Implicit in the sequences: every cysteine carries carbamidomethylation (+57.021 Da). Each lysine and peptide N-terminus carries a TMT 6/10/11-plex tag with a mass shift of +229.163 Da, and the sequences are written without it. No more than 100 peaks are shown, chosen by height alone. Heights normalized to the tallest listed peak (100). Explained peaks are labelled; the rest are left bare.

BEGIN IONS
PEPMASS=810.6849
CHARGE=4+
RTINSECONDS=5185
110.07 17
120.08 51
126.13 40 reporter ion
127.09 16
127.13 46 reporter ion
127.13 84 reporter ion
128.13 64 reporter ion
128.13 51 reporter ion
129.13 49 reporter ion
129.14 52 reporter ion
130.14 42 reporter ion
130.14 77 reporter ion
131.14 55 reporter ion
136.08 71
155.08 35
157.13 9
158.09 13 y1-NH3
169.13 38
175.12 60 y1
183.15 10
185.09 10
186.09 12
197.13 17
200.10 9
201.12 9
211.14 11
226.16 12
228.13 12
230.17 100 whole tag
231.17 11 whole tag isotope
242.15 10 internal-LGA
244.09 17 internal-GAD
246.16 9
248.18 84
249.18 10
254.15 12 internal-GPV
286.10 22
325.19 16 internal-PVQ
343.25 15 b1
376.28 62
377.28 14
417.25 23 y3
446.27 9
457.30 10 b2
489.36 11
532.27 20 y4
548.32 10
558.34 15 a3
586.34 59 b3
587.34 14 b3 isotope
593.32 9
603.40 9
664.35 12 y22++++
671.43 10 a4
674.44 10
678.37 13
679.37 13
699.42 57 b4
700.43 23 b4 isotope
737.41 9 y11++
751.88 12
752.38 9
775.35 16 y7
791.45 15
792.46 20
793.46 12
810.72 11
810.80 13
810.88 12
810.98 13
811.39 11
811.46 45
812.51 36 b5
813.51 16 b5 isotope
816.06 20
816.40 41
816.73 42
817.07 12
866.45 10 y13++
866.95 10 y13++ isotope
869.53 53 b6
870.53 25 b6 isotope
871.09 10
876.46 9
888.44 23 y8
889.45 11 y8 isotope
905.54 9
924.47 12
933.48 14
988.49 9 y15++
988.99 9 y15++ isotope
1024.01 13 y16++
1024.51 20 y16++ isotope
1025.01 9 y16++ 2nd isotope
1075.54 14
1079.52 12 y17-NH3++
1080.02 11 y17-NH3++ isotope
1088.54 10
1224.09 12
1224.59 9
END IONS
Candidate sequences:
#1 INELLGPVQAEDEELKDLGADDIER (99%)
PTMs: only the fixed ones
Theoretical neutral mass: 3238.6975 Da
Matched intensity: 57%
Bond coverage: 15 of 24
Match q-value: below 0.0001
Order not shown by the fragments: P7-Q9, E11-D12, L15-D17, G19-D21, I23-E24

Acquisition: Sample species: Synechococcus elongatus PCC 7942 = FACHB-805. Proteomic analysis of a Synechococcus elongatus PCC 7942 strain engineered for inducible sucrose secretion, to see how sucrose export changes the proteome. Samples were TMT-labelled and pooled, so the single run holds several conditions mixed together. Recorded for this sample: strain: PCC 7942. The digest was prepared with trypsin. The instrument was Q Exactive HF.